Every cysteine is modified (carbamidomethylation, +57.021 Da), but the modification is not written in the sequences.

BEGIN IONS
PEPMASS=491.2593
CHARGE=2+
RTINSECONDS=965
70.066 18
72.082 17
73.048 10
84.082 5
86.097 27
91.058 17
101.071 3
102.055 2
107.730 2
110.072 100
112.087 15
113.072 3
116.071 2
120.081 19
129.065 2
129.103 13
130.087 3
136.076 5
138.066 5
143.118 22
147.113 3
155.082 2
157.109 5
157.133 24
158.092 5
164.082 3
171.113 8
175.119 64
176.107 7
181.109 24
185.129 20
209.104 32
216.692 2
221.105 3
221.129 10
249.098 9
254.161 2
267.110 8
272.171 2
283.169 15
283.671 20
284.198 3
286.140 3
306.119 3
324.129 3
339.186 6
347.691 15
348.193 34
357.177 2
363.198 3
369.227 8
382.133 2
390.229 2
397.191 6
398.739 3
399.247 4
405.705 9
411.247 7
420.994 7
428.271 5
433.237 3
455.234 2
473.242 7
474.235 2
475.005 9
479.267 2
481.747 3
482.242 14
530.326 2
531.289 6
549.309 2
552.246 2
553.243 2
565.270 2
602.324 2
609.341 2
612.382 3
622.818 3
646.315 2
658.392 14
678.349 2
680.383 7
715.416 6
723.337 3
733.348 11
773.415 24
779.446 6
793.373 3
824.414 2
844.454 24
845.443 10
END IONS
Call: HADQLIER - near certain, 99%
Formula: C41H68N14O14
Monoisotopic mass: 980.5039 Da
Mass error: +0.1 ppm
Backbone bonds with an ion: 7 of 7
Protein: Bacterioferritin (bfrA, Q70Z03)
Protein positions: 56-63
Organism: Frankia alni
Precursor neutral mass: 980.504 Da
Ions assigned:
175.12  y(1)
530.33  y(4)
658.39  y(5)
773.42  y(6)
844.45  y(7)
209.10  b(2)
324.13  b(3)
565.27  b(5)
678.35  b(6)
157.11  y(1)-H2O
158.09  y(1)-NH3
306.12  b(3)-H2O
181.11  a(2)
357.18  int DQL
86.10  immonium L/I
101.07  immonium Q
102.06  immonium E
110.07  immonium H
112.09  immonium R-NH3

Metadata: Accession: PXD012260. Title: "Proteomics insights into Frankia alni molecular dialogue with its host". The material is from Frankia alni ACN14a. Experimental condition: strain: ACN14a. Protease used: trypsin. Instrument: Q Exactive.